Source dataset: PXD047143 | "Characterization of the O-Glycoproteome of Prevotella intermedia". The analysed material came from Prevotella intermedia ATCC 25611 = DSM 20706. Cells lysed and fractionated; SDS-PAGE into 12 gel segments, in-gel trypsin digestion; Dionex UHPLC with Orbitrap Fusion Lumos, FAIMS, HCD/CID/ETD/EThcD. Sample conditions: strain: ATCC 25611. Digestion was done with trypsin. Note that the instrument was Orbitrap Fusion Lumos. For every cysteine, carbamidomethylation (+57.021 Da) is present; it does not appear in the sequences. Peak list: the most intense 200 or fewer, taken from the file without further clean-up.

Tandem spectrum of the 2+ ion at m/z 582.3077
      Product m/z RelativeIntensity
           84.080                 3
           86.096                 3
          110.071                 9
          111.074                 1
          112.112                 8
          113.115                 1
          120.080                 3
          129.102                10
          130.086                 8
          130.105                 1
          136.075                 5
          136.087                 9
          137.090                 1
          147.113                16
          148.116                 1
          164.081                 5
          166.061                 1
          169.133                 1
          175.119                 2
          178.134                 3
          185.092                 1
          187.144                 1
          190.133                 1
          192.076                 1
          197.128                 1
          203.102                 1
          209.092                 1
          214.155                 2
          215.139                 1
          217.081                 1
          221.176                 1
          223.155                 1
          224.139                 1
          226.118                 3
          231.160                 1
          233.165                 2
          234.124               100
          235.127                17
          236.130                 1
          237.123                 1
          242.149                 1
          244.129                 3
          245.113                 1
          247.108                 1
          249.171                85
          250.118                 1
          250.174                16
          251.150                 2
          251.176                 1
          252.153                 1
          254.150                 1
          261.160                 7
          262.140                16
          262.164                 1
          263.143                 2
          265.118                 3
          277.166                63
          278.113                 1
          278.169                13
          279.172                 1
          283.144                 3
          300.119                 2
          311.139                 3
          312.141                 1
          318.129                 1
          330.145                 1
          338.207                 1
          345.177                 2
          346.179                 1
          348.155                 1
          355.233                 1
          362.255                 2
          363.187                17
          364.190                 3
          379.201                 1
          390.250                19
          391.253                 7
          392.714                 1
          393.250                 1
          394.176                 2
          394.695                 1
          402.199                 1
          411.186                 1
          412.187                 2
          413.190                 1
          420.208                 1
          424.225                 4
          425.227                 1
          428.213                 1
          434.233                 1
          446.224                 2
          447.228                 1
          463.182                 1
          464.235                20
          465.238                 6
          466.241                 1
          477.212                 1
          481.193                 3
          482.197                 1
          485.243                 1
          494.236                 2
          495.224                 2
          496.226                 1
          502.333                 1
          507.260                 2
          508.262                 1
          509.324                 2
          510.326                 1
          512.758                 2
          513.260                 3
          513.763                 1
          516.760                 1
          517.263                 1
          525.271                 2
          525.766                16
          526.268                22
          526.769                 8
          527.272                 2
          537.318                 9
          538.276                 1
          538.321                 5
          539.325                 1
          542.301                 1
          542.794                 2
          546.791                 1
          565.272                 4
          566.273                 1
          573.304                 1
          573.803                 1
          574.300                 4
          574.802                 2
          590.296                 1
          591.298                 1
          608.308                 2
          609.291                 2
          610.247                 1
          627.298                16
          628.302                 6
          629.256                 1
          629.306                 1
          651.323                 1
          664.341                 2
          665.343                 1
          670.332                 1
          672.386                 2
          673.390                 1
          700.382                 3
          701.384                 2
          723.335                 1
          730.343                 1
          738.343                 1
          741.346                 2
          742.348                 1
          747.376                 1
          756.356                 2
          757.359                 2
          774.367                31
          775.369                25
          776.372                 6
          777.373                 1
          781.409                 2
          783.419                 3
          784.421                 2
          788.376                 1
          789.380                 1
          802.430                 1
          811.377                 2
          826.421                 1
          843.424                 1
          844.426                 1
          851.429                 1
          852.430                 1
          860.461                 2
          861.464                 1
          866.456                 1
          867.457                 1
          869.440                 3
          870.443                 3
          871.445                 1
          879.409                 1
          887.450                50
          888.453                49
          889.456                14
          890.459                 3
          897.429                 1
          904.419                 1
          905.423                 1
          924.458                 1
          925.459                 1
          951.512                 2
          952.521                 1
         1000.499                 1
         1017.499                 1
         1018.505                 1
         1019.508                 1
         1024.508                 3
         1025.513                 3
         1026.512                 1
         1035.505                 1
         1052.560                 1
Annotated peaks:
- 147.113: y1 +K
- 262.140: y2 +D
- 363.187: y3 +T
- 464.235: y4 +T
- 627.298: y5 +Y
- 774.367: y6 +F
- 887.450: y7 +I
- 1024.508: y8 +H
- 512.758: y8^2+
- 277.166: b2 +(+26)-IH
- 390.250: b3 +I
- 537.318: b4 +F
- 700.382: b5 +Y
- 1017.499: b8 +TTD
- 129.102: y1-H2O
- 130.086: y1-NH3
- 244.129: y2-H2O
- 245.113: y2-NH3
- 345.177: y3-H2O
- 446.224: y4-H2O
- 609.291: y5-H2O
- 756.356: y6-H2O
- 869.440: y7-H2O
- 783.419: b6-H2O
- 112.112: a1
- 249.171: a2
- 362.255: a3
- 509.324: a4
- 672.386: a5
- 573.304: p-H2O^2+
- 185.092: int TT-H2O
- 203.102: int TT
- 217.081: int TD
- 223.155: int HI-CO
- 233.165: int IF-CO
- 237.123: int YT-CO
- 247.108: int YT-H2O
- 251.150: int HI
- 261.160: int IF
- 265.118: int YT
- 283.144: int FY-CO
- 300.119: int TTD-H2O
- 311.139: int FY
- 318.129: int TTD
- 394.176: int FYT-H2O
- 412.187: int FYT
- 424.225: int IFY
- 481.193: int YTTD
- 525.271: int IFYT
- 84.080: immonium K-NH3
- 86.096: immonium L/I
- 110.071: immonium H
- 120.080: immonium F
- 136.075: immonium Y
- 111.074: immonium H isotope
- 113.115: a1 isotope
- 130.105: y1-H2O isotope
- 148.116: y1 isotope
- 250.174: a2 isotope
- 251.176: a2 2nd isotope
- 252.153: int HI isotope
- 262.164: int IF isotope
- 263.143: y2 isotope
- 278.169: b2 isotope
- 279.172: b2 2nd isotope
- 312.141: int FY isotope
- 346.179: y3-H2O isotope
- 364.190: y3 isotope
- 391.253: b3 isotope
- 413.190: int FYT isotope
- 425.227: int IFY isotope
- 447.228: y4-H2O isotope
- 465.238: y4 isotope
- 466.241: y4 2nd isotope
- 482.197: int YTTD isotope
- 510.326: a4 isotope
- 513.260: y8^2+ isotope
- 513.763: y8^2+ 2nd isotope
- 538.321: b4 isotope
- 539.325: b4 2nd isotope
- 628.302: y5 isotope
- 629.306: y5 2nd isotope
- 673.390: a5 isotope
- 701.384: b5 isotope
- 757.359: y6-H2O isotope
- 775.369: y6 isotope
- 776.372: y6 2nd isotope
- 777.373: y6 3rd isotope
- 784.421: b6-H2O isotope
- 870.443: y7-H2O isotope
- 871.445: y7-H2O 2nd isotope
- 888.453: y7 isotope
- 889.456: y7 2nd isotope
- 890.459: y7 3rd isotope
- 1018.505: b8 isotope
- 1019.508: b8 2nd isotope
- 1025.513: y8 isotope
- 1026.512: y8 2nd isotope
Suggested sequence: (+26)-IHIFYTTDK 0.90
Mods: an acetaldehyde adduct on the N-terminus | Bond coverage: 8 of 8 | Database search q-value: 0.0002 | Observed mass: 1162.601 Da